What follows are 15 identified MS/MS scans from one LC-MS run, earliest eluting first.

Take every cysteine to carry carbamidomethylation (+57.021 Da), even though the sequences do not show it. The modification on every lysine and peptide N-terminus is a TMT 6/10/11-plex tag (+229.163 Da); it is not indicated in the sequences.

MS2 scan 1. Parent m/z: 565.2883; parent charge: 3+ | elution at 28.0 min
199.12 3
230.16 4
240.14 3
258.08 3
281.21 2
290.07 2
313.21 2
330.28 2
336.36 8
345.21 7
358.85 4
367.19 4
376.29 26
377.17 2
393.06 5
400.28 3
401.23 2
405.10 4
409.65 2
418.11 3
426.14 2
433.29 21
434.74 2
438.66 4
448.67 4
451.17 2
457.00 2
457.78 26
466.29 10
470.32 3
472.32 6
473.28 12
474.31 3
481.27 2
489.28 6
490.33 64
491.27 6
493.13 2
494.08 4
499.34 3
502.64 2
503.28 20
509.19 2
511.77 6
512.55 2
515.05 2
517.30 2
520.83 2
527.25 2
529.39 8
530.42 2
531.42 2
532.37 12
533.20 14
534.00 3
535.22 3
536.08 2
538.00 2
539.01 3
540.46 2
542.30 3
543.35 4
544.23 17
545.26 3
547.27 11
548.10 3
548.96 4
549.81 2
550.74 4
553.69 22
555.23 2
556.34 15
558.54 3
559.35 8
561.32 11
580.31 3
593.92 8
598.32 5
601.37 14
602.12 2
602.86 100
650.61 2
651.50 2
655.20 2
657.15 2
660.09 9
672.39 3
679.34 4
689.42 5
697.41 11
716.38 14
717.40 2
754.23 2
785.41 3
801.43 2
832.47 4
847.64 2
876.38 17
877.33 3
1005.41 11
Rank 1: ELEDCEQANK (0.99)
PTMs: only the fixed ones | Precursor mass error: +2.1 ppm | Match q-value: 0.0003
Labelled peaks: b8^2 602.86 | y2 490.33 | y1 376.29 | b6^2 503.28 | b5 876.38 | b4 716.38 | b3 601.37 | y2-NH3 473.28 | b6 1005.41 | y7^2 547.27 | y3 561.32 | b9^2 660.09 | b8-H2O^2 593.92 | y2 M+1 491.27 | y4 689.42 | y3-H2O 543.35 | b5^2 438.66 | b5 M+1 877.33 | y2-NH3 M+1 474.31 | y4-NH3 672.39 | b4 M+1 717.40 | y1 M+1 377.17

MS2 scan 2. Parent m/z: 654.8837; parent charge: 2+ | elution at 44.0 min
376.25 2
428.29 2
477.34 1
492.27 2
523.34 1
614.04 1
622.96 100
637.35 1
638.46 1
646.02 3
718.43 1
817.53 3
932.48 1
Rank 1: M[Oxidation]DVQLTK (0.90)
PTMs: oxidation on M1 | Precursor mass error: +0.3 ppm | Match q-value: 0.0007
Labelled peaks: y5 817.53 | parent-H2O^2 646.02 | y1 376.25 | b2 492.27 | y2 477.34

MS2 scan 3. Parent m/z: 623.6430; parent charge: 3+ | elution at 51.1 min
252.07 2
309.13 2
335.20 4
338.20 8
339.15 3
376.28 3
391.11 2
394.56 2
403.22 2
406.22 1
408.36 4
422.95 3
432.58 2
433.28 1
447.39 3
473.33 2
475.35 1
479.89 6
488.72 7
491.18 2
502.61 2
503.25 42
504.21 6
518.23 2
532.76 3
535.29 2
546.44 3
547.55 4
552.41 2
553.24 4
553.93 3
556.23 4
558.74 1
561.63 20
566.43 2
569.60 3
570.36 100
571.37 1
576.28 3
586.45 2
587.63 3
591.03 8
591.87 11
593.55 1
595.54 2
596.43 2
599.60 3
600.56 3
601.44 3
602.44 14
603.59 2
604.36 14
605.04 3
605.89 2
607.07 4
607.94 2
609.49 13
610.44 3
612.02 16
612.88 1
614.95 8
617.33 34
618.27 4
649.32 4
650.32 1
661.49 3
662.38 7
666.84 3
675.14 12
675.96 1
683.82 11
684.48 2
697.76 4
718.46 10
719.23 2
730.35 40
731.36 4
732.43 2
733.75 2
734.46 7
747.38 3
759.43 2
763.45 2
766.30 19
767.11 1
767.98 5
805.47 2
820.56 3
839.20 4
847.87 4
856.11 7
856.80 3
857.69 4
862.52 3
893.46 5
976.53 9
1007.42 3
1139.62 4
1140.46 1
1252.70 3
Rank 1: SSSLNSGNYLNPACR (0.99)
PTMs: only the fixed ones | Precursor mass error: +1.2 ppm | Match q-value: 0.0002
Labelled peaks: b9^2 570.36 | y4 503.25 | y6 730.35 | y5 617.33 | b9-H2O^2 561.63 | b4 604.36 | b11-H2O^2 675.14 | b11^2 683.82 | b5 718.46 | b8 976.53 | y7 893.46 | b9 1139.62 | y6 M+1 731.36 | y2 335.20 | y5 M+1 618.27 | y10^2 576.28 | b7 862.52 | a2 376.28 | y8 1007.42 | b10 1252.70 | y7^2 447.39 | y9^2 532.76 | b6 805.47 | b9 M+1 1140.46

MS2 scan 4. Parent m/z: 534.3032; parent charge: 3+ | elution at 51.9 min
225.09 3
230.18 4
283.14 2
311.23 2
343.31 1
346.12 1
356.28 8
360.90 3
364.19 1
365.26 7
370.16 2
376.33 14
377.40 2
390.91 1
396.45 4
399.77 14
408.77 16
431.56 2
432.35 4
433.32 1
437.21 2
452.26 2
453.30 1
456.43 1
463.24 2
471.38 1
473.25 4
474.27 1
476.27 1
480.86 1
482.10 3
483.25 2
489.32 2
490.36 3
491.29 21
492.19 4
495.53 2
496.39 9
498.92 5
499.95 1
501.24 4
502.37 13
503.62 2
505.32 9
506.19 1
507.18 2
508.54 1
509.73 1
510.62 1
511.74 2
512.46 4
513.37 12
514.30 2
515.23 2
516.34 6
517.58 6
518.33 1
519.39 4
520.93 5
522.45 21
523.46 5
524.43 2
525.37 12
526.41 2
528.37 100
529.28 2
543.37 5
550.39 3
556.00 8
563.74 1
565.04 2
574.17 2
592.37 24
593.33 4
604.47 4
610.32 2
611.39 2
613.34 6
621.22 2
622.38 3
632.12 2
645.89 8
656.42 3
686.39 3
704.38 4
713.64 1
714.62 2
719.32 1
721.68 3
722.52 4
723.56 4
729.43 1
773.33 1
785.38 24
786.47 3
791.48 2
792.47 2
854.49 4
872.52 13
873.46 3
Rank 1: IAELESHTDK (0.99)
PTMs: only the fixed ones | Precursor mass error: +0.2 ppm | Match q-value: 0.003
Labelled peaks: parent-H2O^3 528.37 | b5 785.38 | y3 592.37 | y2 491.29 | y5^2 408.77 | y1 376.33 | y5-H2O^2 399.77 | b6 872.52 | b3-H2O 525.37 | b7-H2O^2 496.39 | b7^2 505.32 | b8^2 556.00 | b9^2 613.34 | b3 543.37 | b6-H2O 854.49 | y3 M+1 593.33 | y2 M+1 492.19 | b5 M+1 786.47 | b4 656.42 | b6 M+1 873.46 | b3-H2O M+1 526.41 | y1 M+1 377.40

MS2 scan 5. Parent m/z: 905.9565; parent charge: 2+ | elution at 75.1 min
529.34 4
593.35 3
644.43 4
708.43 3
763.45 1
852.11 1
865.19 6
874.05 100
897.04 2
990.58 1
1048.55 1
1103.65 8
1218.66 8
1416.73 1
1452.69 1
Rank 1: TM[Oxidation]DDLNLSTSEALR (0.90)
PTMs: oxidation on M2 | Precursor mass error: +0.2 ppm | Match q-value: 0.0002
Labelled peaks: y10 1103.65 | y11 1218.66 | b4 708.43 | b3 593.35 | y7 763.45 | b7 1048.55 | y9 990.58 | b11 1452.69

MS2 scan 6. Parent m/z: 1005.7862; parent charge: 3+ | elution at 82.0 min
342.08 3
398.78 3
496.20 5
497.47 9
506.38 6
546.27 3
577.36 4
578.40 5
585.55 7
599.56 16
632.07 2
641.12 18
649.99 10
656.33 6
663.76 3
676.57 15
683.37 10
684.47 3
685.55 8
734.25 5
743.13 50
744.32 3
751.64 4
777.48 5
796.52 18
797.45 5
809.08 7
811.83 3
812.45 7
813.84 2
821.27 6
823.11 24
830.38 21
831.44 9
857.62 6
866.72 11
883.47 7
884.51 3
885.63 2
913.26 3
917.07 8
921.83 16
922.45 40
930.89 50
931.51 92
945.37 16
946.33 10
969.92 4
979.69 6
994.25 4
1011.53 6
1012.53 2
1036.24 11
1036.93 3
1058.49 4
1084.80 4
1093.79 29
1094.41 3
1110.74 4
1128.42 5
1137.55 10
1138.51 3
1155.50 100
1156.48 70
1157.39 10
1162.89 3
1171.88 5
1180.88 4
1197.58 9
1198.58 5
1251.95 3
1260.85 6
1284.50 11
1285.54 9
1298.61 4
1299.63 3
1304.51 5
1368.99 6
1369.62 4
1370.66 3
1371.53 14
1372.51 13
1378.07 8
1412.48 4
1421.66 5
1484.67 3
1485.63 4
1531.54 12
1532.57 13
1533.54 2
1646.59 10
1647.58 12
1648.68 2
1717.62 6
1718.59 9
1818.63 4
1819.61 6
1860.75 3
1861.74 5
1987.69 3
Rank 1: TQSHISQWTADCSEPLDSSCSFSR (0.99)
PTMs: only the fixed ones | Precursor mass error: +1.0 ppm | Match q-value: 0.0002
Labelled peaks: y10 1155.50 | y10 M+1 1156.48 | b14^2 930.89 | b11^2 or y6 743.13 | b17^2 1093.79 | b12^2 823.11 | y7 830.38 | b5 796.52 | y8 945.37 | b14-H2O^2 921.83 | b8^2 599.56 | y12 1371.53 | y12 M+1 1372.51 | y13 M+1 1532.57 | y13 1531.54 | y14 M+1 1647.58 | y11 1284.50 | b13^2 866.72 | b16^2 1036.24 | y8 M+1 946.33 | b4 683.37 | y14 1646.59 | b9^2 649.99 | y11 M+1 1285.54 | y7 M+1 831.44 | b8 1197.58 | b22^2 1378.07 | b6 883.47 | b7^2 506.38 | y15 1717.62 | y5 656.33 | b7 1011.53 | b5 M+1 797.45 | b8 M+1 1198.58 | y10^2 578.40 | y4 496.20 | y16 1818.63 | b9 1298.61 | b11 M+1 1485.63 | b10 1369.62 | b4 M+1 684.47 | b11 1484.67 | b9 M+1 1299.63 | b3 546.27 | b5^2 398.78 | b14 1860.75 | b10 M+1 1370.66 | b6 M+1 884.51 | b7 M+1 1012.53 | b12-H2O^2 813.84

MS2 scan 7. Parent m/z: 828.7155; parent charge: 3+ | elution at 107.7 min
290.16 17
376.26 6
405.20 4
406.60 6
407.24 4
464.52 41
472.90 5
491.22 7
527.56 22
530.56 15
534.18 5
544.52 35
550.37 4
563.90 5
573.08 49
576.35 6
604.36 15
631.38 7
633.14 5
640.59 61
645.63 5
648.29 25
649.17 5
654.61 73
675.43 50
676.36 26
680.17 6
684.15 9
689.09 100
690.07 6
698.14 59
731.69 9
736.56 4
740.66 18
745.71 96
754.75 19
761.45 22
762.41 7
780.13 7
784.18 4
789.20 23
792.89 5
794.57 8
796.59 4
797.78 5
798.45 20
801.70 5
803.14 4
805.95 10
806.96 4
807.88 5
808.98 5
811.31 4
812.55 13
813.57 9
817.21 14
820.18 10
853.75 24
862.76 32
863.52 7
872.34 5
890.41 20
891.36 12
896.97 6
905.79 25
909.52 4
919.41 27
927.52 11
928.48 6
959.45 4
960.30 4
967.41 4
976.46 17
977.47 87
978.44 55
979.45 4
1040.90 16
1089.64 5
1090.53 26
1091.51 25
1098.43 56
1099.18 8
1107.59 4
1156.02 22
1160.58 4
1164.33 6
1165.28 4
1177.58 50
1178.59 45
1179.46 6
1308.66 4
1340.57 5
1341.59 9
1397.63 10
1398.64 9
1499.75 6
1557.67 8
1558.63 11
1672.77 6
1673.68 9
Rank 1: FNLAHDCGYSISELNEDDR (0.99)
PTMs: only the fixed ones | Precursor mass error: +0.8 ppm | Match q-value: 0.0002
Labelled peaks: b10-H2O^2 689.09 | y8 977.47 | b9^2 654.61 | b10^2 698.14 | b17^2 1098.43 | y8 M+1 978.44 | b4 675.43 | y10 1177.58 | b8^2 573.08 | y10 M+1 1178.59 | b6^2 464.52 | b7^2 544.52 | b13^2 862.76 | b14^2 919.41 | y9 1090.53 | b4 M+1 676.36 | y5 648.29 | y15^2 905.79 | y6 761.45 | y7 890.41 | b11^2 754.75 | y2 290.16 | b15^2 976.46 | b16^2 1040.90 | b3 604.36 | b5 812.55 | y7 M+1 891.36 | b6 927.52 | y12 1397.63 | y12 M+1 1398.64 | y13 1557.67 | b5-H2O 794.57 | y6 M+1 762.41 | b2 491.22 | y14 1672.77 | b6 M+1 928.48 | a3 576.35 | y5 M+1 649.17 | y7-H2O 872.34 | y11 1340.57 | y4 534.18 | b6-H2O 909.52 | y10-NH3 1160.58 | y8-H2O 959.45 | y3 405.20

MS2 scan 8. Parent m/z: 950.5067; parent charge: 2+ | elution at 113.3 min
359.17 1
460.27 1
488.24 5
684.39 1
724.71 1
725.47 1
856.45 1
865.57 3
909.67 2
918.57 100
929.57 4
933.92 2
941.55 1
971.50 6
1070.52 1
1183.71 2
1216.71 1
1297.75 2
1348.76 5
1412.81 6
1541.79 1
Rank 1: EEPVTADVINPM[Oxidation]ALR (0.99)
PTMs: oxidation on M12 | Precursor mass error: +0.7 ppm | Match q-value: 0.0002
Labelled peaks: y13 1412.81 | b7 971.50 | y8 929.57 | b9 1183.71 | b4 684.39 | a2 460.27 | b8 1070.52 | b6 856.45

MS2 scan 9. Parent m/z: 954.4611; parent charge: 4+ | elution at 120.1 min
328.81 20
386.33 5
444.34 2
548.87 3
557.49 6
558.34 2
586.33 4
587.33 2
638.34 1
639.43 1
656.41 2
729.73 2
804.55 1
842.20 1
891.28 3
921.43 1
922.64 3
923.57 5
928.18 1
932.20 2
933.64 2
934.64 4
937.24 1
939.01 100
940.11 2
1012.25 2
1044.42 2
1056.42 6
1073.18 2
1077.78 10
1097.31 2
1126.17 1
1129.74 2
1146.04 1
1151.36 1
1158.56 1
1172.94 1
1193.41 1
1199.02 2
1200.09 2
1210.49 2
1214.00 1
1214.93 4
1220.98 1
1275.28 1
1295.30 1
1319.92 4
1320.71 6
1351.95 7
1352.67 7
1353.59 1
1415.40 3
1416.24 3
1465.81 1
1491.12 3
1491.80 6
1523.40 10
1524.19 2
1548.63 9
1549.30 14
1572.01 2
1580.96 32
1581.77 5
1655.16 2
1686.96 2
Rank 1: AVGEPM[Oxidation]RPLAEECCQLGLGLCDQVDDPDLRR (0.90)
PTMs: oxidation on M6 | Precursor mass error: +1.1 ppm | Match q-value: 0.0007
Labelled peaks: y5^2 328.81 | b22^2 1351.95 | y18-H2O^2 1056.42 | y9^2 557.49 | y6^2 386.33 | b14^2 923.57 | b4 586.33 | y24^2 1415.40 | b4 M+1 587.33 | y5 656.41

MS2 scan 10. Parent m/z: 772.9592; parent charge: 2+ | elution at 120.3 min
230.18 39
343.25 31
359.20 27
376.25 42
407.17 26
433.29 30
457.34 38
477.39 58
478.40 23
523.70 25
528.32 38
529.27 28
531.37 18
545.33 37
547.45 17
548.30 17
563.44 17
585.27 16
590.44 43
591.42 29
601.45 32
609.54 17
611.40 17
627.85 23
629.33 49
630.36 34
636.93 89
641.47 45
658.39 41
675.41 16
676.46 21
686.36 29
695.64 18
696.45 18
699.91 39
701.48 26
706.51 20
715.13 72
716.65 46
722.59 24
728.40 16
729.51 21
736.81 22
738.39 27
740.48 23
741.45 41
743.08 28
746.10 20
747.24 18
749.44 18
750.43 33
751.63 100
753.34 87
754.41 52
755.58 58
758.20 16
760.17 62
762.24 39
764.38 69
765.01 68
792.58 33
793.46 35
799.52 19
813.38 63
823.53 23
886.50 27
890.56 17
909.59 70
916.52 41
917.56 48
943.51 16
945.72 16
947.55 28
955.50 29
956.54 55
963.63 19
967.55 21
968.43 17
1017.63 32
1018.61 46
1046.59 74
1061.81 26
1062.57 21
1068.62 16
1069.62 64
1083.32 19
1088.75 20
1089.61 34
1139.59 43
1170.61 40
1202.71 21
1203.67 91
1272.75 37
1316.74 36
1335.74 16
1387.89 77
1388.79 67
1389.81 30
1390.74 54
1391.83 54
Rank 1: LNATYYITK (0.99)
PTMs: only the fixed ones | Precursor mass error: +1.5 ppm | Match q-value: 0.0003
Labelled peaks: y4 753.34 | y2 477.39 | y4 M+1 754.41 | b4 629.33 | y3 590.44 | y1 376.25 | y5 916.52 | b3 528.32 | b2 457.34 | b5 792.58 | y6 1017.63 | b1 343.25 | b6 955.50 | y1-NH3 359.20 | y2 M+1 478.40 | y8 1202.71 | y7 1088.75 | b4-H2O 611.40 | b7 1068.62

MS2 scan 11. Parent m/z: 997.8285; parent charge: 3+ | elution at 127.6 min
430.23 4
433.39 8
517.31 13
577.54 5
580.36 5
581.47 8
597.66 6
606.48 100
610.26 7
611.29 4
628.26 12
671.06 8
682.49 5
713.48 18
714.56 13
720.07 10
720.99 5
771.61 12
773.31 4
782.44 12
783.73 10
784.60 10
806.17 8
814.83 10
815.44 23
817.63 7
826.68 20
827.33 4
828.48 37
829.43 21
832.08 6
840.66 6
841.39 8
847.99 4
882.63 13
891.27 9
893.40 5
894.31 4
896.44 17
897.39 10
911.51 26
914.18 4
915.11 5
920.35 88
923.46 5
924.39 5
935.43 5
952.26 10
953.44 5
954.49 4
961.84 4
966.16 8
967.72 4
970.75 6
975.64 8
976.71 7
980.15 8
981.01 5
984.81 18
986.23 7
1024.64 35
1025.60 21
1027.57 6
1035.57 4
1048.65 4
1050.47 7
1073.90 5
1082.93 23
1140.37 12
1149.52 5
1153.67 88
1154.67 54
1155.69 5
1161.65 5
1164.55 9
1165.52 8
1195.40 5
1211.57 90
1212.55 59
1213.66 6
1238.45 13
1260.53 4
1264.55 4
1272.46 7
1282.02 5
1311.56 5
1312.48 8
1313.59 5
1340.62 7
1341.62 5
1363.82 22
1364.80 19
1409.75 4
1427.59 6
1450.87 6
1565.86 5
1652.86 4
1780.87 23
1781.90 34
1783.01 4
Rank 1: SLSPVDPVEPISNSEPSMNSDM[Oxidation]GK (0.99)
PTMs: oxidation on M22 | Precursor mass error: +0.6 ppm | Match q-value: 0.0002
Labelled peaks: y9^2 606.48 | y9 1211.57 | b9 1153.67 | y15^2 920.35 | y9 M+1 1212.55 | b9 M+1 1154.67 | b6 828.48 | b8 1024.64 | y18^2 1082.93 | b15 1780.87 | b11 1363.82 | b8 M+1 1025.60 | b6 M+1 829.43 | b14^2 826.68 | b11 M+1 1364.80 | y16^2 984.81 | b5 713.48 | y6 896.44 | b3 517.31 | y21^2 1238.45 | y12^2 771.61 | y19^2 or b20-H2O^2 1140.37 | y5 782.44 | y6 M+1 897.39 | y13^2 814.83 | b15^2 891.27 | y2 433.39 | y10 1340.62 | y7 1027.57 | b12 1450.87 | y11 1427.59 | y10 M+1 1341.62 | y3 580.36 | b18^2 1048.65 | b2 430.23

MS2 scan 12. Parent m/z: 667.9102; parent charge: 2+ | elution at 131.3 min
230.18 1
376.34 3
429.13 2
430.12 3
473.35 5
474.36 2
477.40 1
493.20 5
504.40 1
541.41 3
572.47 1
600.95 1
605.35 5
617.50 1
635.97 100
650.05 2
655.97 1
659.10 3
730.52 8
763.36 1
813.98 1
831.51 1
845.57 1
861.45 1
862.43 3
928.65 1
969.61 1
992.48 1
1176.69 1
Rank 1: LM[Oxidation]DLLQK (0.90)
PTMs: oxidation on M2 | Precursor mass error: +1.0 ppm | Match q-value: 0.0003
Labelled peaks: y4 730.52 | b3 605.35 | b2-NH3 473.35 | parent-H2O^2 659.10 | y1 376.34 | y3 617.50 | y2 504.40 | b5 831.51

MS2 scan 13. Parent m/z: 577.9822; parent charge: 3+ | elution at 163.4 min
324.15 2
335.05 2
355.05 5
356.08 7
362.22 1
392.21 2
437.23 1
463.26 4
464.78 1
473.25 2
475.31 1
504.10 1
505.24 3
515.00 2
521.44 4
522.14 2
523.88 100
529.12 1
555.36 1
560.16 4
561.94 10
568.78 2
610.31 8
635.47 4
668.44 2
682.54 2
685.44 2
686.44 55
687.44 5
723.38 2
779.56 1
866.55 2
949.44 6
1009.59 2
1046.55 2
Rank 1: IETLPPELFQCR (0.99)
PTMs: only the fixed ones | Precursor mass error: +1.1 ppm | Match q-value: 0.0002
Labelled peaks: y8^2 523.88 | b4 686.44 | b8^2 561.94 | y4 610.31 | y7 949.44 | b4 M+1 687.44 | b9^2 635.47 | y3 463.26 | b7^2 505.24 | y2 335.05 | b5^2 392.21 | y5 723.38 | b7 1009.59 | y8 1046.55

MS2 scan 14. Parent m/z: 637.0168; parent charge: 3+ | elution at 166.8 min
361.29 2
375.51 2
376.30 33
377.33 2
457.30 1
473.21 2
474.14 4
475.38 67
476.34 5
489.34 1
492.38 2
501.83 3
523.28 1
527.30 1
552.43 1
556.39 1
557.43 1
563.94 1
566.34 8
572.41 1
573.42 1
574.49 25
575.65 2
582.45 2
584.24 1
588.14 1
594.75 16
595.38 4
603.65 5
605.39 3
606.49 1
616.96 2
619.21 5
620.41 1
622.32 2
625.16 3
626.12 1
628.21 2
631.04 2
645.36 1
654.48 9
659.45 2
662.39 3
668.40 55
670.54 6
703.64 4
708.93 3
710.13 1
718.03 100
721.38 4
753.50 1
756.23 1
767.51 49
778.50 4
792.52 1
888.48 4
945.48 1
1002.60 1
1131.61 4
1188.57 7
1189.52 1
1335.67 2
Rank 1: MMLGPEGGEGFVVK (0.99)
PTMs: only the fixed ones | Precursor mass error: +1.6 ppm | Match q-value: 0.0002
Labelled peaks: b12^2 718.03 | y2 475.38 | b11^2 668.40 | b13^2 767.51 | y1 376.30 | y3 574.49 | b10^2 594.75 | b9^2 566.34 | b10 1188.57 | y2 M+1 476.34 | b6 888.48 | y4 721.38 | b9 1131.61 | y5 778.50 | b3 605.39 | b8^2 501.83 | b12-H2O^2 708.93 | b4 662.39 | b11-H2O^2 659.45 | b2 492.38 | y1 M+1 377.33 | y3 M+1 575.65 | b11 1335.67 | b10 M+1 1189.52 | b3 M+1 606.49 | b7 945.48

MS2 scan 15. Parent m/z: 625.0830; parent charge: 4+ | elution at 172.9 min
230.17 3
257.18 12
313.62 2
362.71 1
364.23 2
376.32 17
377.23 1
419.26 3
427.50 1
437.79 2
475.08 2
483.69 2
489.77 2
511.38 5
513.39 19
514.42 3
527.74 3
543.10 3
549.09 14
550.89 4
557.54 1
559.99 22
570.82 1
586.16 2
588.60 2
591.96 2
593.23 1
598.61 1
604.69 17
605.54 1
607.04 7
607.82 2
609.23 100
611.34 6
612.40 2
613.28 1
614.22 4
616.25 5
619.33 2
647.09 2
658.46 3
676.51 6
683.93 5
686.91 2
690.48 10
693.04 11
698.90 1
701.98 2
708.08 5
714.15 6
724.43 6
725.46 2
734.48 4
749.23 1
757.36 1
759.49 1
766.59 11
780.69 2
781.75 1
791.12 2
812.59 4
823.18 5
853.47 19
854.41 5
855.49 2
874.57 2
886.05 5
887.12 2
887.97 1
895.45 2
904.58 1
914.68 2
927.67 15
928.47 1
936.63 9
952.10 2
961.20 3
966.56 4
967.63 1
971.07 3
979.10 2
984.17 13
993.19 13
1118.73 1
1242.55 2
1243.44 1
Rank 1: MSYLELM[Oxidation]EHPFFTLHK (0.99)
PTMs: oxidation on M7 | Precursor mass error: +3.1 ppm | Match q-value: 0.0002
Labelled peaks: y7^2 559.99 | b5 853.47 | y2 513.39 | y1 376.32 | b13-H2O^2 927.67 | y11^3 549.09 | b14^2 993.19 | b14-H2O^2 984.17 | y2^2 257.18 | y10^2 766.59 | y9^2 693.04 | b9^2 690.48 | b13^2 936.63 | b3 611.34 | b4 724.43 | b5 M+1 854.41 | b12^2 886.05 | y11^2 823.18 | b6 966.56 | b11^2 812.59 | y2 M+1 514.42 | y4^2 364.23 | y5 874.57 | b3 M+1 612.40 | b8 1242.55 | b4 M+1 725.46 | y1 M+1 377.23 | b6 M+1 967.63 | b8 M+1 1243.44

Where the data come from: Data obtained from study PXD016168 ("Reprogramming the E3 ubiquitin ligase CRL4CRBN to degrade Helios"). The analysed material came from Homo sapiens. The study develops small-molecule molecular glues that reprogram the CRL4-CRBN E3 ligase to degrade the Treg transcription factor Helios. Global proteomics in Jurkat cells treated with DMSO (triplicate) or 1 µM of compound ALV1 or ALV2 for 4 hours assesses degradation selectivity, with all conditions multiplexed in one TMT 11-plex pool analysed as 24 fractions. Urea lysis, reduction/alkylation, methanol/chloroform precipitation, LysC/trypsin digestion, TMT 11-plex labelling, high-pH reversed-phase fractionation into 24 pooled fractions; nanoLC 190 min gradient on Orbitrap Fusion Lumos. Sample conditions: run type: fraction series; strain: Jurkat; material: cells; health: T-cell acute lymphoblastic leukemia cell line; time: 4 hours; tmt channels: vehicle (DMSO) x3, ALV1 1 µM, ALV2 1 µM; fraction: 7. Cleavage enzyme: trypsin. How were the spectra acquired? On Orbitrap Fusion Lumos, using CID. Fragment masses are of low resolution, good to about 0.5 m/z.